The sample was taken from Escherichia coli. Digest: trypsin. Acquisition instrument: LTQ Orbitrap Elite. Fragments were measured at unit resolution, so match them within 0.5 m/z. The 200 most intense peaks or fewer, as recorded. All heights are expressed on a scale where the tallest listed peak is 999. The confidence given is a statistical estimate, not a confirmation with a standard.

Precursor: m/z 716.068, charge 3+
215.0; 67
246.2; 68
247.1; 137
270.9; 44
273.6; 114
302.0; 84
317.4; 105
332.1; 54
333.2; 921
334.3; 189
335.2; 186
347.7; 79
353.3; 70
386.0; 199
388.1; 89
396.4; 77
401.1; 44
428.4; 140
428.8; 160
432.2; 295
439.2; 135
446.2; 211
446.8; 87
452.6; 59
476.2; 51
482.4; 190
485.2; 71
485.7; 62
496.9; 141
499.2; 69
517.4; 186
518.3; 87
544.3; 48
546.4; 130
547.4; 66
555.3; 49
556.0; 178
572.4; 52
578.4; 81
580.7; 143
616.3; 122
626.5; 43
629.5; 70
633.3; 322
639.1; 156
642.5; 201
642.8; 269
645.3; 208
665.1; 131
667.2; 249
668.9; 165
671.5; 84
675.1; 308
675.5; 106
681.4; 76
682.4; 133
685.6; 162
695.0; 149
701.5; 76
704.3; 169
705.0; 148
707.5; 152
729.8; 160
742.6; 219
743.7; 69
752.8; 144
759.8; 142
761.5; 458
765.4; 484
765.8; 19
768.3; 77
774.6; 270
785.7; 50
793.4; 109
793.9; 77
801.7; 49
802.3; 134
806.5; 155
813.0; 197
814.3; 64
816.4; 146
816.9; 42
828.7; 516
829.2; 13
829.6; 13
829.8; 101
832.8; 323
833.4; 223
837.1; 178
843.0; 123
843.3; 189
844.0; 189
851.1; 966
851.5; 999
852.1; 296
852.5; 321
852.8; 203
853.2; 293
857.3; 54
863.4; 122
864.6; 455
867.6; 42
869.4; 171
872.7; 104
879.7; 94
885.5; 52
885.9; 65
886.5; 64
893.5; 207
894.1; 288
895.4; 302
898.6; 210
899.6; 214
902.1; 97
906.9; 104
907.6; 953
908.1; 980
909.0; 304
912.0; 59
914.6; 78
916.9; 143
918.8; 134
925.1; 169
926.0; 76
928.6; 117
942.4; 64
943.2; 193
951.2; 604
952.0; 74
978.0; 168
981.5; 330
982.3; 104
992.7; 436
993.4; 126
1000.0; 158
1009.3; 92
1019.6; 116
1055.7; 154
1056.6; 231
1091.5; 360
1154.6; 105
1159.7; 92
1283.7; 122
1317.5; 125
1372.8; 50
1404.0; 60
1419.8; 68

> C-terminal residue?
R, arginine.

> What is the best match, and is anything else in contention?
ALLSVSDKAGIVEFAQALSAR
Chance of being right: 99%
Other possibilities: none

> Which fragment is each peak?
246.2 = y2, 333.2 = y3, 446.2 = y4, 517.4 = y5, 645.3 = y6, 863.4 = y8, 992.7 = y9, 1091.5 = y10, 546.4 = y10(2+), 667.2 = y13(2+), 925.1 = y18(2+), 981.5 = y19(2+), 814.3 = b8, 885.5 = b9, 1055.7 = b11, 1154.6 = b12, 1283.7 = b13, 642.5 = b13(2+), 851.1 = b17(2+), 907.6 = b18(2+), 951.2 = b19(2+), 867.6 = b9-H2O, 633.3 = b13-H2O(2+), 518.3 = y5 isotope

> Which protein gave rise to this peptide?
Bifunctional purine biosynthesis protein PurH (purH, Q8X611), residues 10 to 30.